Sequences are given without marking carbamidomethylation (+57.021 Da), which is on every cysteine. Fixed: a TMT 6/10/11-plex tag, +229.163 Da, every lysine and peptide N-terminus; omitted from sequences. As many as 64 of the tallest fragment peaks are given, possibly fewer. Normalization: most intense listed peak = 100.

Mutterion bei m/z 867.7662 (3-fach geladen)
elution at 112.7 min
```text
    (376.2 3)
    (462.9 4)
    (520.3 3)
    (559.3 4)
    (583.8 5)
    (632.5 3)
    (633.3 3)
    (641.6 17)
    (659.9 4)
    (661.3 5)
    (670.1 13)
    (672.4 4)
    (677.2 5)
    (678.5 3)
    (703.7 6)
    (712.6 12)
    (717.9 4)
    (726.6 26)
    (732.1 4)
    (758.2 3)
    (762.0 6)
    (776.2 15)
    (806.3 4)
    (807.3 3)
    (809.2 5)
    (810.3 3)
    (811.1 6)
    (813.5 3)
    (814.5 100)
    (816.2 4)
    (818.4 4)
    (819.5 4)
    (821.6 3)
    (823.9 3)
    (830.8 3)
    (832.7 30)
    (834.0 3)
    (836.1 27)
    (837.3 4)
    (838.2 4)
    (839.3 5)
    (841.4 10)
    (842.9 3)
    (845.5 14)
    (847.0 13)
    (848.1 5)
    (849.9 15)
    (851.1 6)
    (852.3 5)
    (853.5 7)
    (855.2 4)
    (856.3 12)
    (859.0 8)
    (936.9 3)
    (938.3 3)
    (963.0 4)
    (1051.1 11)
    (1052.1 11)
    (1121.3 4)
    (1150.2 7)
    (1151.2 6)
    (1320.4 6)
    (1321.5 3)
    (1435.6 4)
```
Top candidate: LSELHDNQDGLVNMESLNSTR
Estimated probability: 99%
Close rivals: none
Modified residues: only the fixed ones
Precursor mass error: +2.5 ppm
Explained intensity: 30%
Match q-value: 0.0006
Organism: Homo sapiens
Neutral mass: 2600.277 Da
Residues whose order the peaks leave open: L1-E3, L4-H5, N7-Q8, S16-R21
Peak identities:
b13^2 832.7
b11^2 726.6
b9^2 641.6
b12^2 776.2
b10^2 670.1
y9 1051.1
y10 1150.2
y10 M+1 1151.2
b5 809.2
y15^2 839.3
y6 677.2
y7 806.3
b3 559.3
b15^2 963.0
y13 1435.6
b5 M+1 810.3

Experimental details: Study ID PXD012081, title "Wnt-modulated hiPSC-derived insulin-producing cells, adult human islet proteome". The sample analysed here came from Homo sapiens. Sample conditions: run type: fraction series; material: hiPSC-derived pancreatic endocrine cells and adult pancreatic islets (mixed in TMT pool); extract: basic pH reversed-phase peptide fraction. The proteins underwent trypsin digestion. Fragmentation by CID; spectra measured on Orbitrap Fusion. Low-resolution MS/MS; allow 0.5 m/z on fragment masses.